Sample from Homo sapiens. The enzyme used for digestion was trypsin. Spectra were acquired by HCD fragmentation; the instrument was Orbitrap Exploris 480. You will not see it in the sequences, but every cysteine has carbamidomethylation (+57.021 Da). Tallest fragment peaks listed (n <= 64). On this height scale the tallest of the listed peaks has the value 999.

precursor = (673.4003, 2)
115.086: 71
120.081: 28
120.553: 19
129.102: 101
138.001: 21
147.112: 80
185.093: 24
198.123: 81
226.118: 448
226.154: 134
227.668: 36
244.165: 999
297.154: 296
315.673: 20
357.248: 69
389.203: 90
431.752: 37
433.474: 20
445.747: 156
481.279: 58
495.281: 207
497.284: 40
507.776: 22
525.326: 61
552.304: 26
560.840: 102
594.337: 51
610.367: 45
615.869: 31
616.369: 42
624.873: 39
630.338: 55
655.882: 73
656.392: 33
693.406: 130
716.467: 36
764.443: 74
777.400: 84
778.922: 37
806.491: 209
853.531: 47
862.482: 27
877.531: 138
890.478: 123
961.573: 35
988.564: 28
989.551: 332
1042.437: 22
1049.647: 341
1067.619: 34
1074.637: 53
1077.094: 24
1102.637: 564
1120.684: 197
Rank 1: PQAPVHFLVIPK
ID confidence: 0.99
Mods: none
Elemental formula: C66H104N16O14
Monoisotopic mass: 1344.7918 Da
Mass error: -4.3 ppm
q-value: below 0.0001
Measured neutral mass: 1344.786 Da
Stretches of unproven order: P4-V5
Ions assigned: 120.081 -> immonium F, 129.102 -> y1-H2O, 147.112 -> y1, 198.123 -> a2, 226.118 -> b2, 226.154 -> y2-H2O, 244.165 -> y2, 297.154 -> b3, 315.673 -> b6^2, 357.248 -> y3, 389.203 -> b7^2, 445.747 -> b8^2, 495.281 -> b9^2, 497.284 -> internal VHFL, 525.326 -> y9^2, 560.840 -> y10^2, 594.337 -> internal PVHFL, 616.369 -> y11-NH3^2, 624.873 -> y11^2, 630.338 -> b6, 693.406 -> internal PVHFLV, 716.467 -> y6, 777.400 -> b7, 853.531 -> y7, 890.478 -> b8, 989.551 -> b9, 1049.647 -> y9, 1074.637 -> a10, 1102.637 -> b10, 1120.684 -> y10